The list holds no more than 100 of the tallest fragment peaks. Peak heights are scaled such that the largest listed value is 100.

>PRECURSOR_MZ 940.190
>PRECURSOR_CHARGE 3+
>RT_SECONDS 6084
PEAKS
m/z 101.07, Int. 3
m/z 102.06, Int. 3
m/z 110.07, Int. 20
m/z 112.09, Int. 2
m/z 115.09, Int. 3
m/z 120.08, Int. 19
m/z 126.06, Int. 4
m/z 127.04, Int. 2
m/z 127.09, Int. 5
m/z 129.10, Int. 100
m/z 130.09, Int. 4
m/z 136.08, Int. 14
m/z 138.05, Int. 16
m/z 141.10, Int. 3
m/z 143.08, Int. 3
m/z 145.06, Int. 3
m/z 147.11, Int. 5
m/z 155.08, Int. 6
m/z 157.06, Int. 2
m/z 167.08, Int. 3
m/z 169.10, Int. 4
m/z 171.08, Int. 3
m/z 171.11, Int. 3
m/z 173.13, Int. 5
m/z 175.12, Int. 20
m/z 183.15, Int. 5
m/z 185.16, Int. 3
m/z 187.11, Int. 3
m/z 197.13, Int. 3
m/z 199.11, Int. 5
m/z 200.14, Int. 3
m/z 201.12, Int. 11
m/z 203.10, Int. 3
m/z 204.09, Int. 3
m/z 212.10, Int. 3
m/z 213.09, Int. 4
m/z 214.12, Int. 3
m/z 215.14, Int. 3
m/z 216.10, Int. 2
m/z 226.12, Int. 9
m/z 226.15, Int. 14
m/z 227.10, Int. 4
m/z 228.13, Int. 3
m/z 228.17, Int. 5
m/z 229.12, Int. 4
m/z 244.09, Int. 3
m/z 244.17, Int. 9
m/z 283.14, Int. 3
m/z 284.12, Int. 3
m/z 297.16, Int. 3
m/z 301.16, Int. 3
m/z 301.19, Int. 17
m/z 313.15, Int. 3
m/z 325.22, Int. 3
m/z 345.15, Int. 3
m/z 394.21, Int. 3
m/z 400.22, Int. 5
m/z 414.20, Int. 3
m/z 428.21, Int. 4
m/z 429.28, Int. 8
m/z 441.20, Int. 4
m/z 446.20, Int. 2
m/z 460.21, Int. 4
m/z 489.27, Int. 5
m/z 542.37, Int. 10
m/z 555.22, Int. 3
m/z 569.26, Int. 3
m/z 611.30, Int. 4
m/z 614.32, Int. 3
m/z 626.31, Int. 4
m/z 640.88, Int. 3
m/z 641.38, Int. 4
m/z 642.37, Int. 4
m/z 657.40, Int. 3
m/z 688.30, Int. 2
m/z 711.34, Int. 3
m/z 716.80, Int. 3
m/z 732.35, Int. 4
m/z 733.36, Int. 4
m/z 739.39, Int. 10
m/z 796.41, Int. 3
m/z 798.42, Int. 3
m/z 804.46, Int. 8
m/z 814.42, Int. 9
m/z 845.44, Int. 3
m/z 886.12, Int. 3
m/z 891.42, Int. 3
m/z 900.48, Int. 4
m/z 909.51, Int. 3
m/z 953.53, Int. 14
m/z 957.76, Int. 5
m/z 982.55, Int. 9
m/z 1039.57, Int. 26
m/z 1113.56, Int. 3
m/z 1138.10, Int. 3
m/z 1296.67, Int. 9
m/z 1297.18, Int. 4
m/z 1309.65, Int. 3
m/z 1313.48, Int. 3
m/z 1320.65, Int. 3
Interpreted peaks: 147.11: y1 +K, 244.17: y2 +P, 301.19: y3 +G, 429.28: y4 +K, 542.37: y5 +I, 657.40: y6 +D, 982.55: y9 +PEV, 1039.57: y10 +G, 640.88: y12^2+ +LK, 953.53: y18^2+, 228.17: b2 +VK, 400.22: b4 +GD, 614.32: b6 +VD, 129.10: y1-18, 130.09: y1-17, 226.15: y2-18, 102.06: E immonium, 641.38: y12^2+ iso1
Top hit: VKGDVDVSLPKVEGDLKGPEVDIKGPK
Conf.: 99%
Modifications: none | Formula: C125H212N32O41 | Theoretical neutral mass: 2817.5488 Da | Cleavages seen: 13 of 26 | Protein match: Neuroblast differentiation-associated protein AHNAK (AHNAK, Q09666) | Observed mass: 2817.548 Da | Order taken from the database: V1-K2, G3-D4, V5-D6, V7-L9, P10-D15, L16-K17, P19-V21

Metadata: The specimen is from Homo sapiens. Proteome study of primary human endothelial cells and fibroblasts activated with interleukin 1-beta, fractionated into secreted, cytoplasmic and nuclear proteins to define cell type-specific inflammatory signatures. This dataset holds the cytoplasmic fraction of stimulated dermal fibroblasts only. Recorded for this sample: material: primary fibroblasts; treatment: interleukin 1-beta; extract: cytoplasmic fraction; method: Q Exactive, data-dependent, label-free. Digestion was done with trypsin. Spectra were acquired by HCD fragmentation.